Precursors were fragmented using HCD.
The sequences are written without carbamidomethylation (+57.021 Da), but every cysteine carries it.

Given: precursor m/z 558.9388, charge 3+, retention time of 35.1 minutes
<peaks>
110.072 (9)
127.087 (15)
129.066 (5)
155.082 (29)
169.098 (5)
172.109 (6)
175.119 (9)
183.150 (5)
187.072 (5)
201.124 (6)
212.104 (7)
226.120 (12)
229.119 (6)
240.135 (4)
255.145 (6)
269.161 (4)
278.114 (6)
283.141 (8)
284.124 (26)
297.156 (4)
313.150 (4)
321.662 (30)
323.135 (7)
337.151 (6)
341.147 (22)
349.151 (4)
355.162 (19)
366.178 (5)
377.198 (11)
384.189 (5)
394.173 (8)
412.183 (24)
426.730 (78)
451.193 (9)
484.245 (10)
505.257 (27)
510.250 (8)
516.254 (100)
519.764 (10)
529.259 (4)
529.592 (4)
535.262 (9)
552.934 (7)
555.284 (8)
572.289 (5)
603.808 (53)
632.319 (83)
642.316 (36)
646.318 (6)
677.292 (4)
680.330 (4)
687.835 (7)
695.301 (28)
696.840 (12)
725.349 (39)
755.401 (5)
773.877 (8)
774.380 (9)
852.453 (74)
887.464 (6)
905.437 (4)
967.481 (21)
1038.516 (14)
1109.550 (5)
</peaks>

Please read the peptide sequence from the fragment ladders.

The neutral mass calculated from the precursor m/z 558.9388 and charge 3+ is 1673.795 Da.

y series read C-terminus first; origin at water plus a proton (19.018):
y1 175.119: +156.101 = R
y3 377.198: +202.079 = a gap that could be A + M, or T + T
y4 505.257: +128.059 = Q
y5 642.316: +137.059 = H
y6 755.401: +113.085 = L/I
y7 852.453: +97.052 = P
y8 967.481: +115.028 = D
y9 1038.516: +71.035 = A
y10 1109.550: +71.034 = A
Difference between MH+ and the last y ion: 565.25 = an unassigned stretch

b ions in order from the N-terminus, measured from a proton (1.007):
b? 129.066: +128.059 = a gap that could be Q, or A + G
b? 226.120: +97.054 = P
b? 283.141: +57.021 = G
b? 412.183: +129.042 = E

Across the two ladders, b 412.183 to the complement of y 1109.550: 154.08 = a gap that could be G + P

Together the steps give <128.059>PGE<154.08>AADPLHQ<202.079>R, with each open stretch written as its mass. I and L are not distinguished.

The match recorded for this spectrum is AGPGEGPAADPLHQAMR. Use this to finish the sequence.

128.059 = AG (calculated 128.059)
154.08 = GP (calculated 154.074)
202.079 = AM (calculated 202.078)
Peptide mass: 1673.794 Da (calculated).

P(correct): 0.99
Annotation:
- 110.072: immonium H
- 127.087: internal-GP-CO
- 129.066: b2+
- 155.082: internal-GP
- 169.098: internal-PA
- 175.119: y1+
- 187.072: internal-GE
- 212.104: internal-GPG
- 226.120: b3+
- 240.135: internal-PAA
- 255.145: a4+
- 283.141: b4+
- 284.124: internal-PGE
- 297.156: internal-GPAA
- 313.150: y5-NH3++
- 321.662: y5++
- 341.147: internal-GPGE
- 355.162: internal-EGPA
- 377.198: y3+
- 384.189: a5+
- 394.173: b5-H2O+
- 412.183: b5+
- 426.730: y7++
- 451.193: b6-H2O+
- 484.245: y8++
- 505.257: y4+
- 516.254: y15+++
- 519.764: y9++
- 535.262: y16+++
- 552.934: precursor-H2O+++
- 555.284: y10++
- 603.808: y11++
- 632.319: y12++
- 642.316: y5+
- 687.835: y13-H2O++
- 696.840: y13++
- 725.349: y14++
- 755.401: y6+
- 773.877: y15++
- 774.380: y15++ M+1
- 852.453: y7+
- 967.481: y8+
- 1038.516: y9+
- 1109.550: y10+